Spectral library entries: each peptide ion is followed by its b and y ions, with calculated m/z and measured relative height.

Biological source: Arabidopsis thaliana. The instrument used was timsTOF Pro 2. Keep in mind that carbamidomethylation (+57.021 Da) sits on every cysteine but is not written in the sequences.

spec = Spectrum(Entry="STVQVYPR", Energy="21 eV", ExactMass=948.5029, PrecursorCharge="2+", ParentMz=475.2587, peakList=[(272.17, 62, "y2"), (416.21, 23, "b4"), (435.24, 81, "y3"), (534.30, 58, "y4"), (662.36, 100, "y5"), (761.43, 22, "y6"), (862.48, 14, "y7")])

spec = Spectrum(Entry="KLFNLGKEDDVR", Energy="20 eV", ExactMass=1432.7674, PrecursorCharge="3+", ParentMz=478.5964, peakList=[(274.19, 89, "y2"), (381.19, 100, "y6^2"), (504.24, 79, "y4"), (523.27, 69, "y9^2"), (580.80, 73, "b10^2"), (596.80, 82, "y10^2"), (633.28, 51, "y5"), (653.34, 69, "y11^2"), (673.40, 60, "b6"), (761.38, 64, "y6"), (931.48, 71, "y8")])

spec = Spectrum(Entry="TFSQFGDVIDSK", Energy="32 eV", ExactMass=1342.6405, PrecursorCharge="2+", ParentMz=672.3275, peakList=[(249.12, 93, "b2"), (462.26, 66, "y4"), (464.21, 80, "b4"), (561.32, 91, "y5"), (611.28, 45, "b5"), (733.37, 89, "y7"), (783.33, 48, "b7"), (880.44, 100, "y8"), (882.40, 45, "b8"), (995.48, 93, "b9"), (1008.50, 45, "y9"), (1095.53, 22, "y10")])

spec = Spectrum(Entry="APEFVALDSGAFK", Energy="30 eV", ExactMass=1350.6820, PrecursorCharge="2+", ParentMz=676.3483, peakList=[(544.28, 46, "b5"), (624.30, 100, "y6"), (728.40, 19, "b7"), (737.38, 40, "y7"), (808.42, 73, "y8"), (907.49, 71, "y9"), (1183.60, 8, "y11")])

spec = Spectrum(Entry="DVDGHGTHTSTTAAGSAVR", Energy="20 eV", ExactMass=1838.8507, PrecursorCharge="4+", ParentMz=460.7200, peakList=[(345.22, 29, "y3"), (432.26, 16, "y4"), (460.70, 28, "b9^2"), (489.28, 26, "y5"), (504.21, 37, "b10^2"), (554.74, 52, "b11^2"), (560.32, 33, "y6"), (581.23, 19, "b6"), (605.26, 37, "b12^2"), (640.78, 100, "b13^2"), (704.81, 34, "b15^2"), (819.34, 15, "b8")])

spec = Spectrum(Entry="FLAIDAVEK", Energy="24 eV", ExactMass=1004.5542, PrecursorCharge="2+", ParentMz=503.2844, peakList=[(446.26, 24, "y4"), (561.29, 33, "y5"), (674.37, 29, "y6"), (745.41, 100, "y7"), (858.49, 41, "y8")])

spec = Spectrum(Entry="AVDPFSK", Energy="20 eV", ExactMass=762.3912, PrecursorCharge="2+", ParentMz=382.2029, peakList=[(234.14, 66, "y2"), (381.21, 27, "y3"), (478.27, 100, "y4"), (593.29, 96, "y5"), (617.29, 41, "b6"), (692.36, 73, "y6")])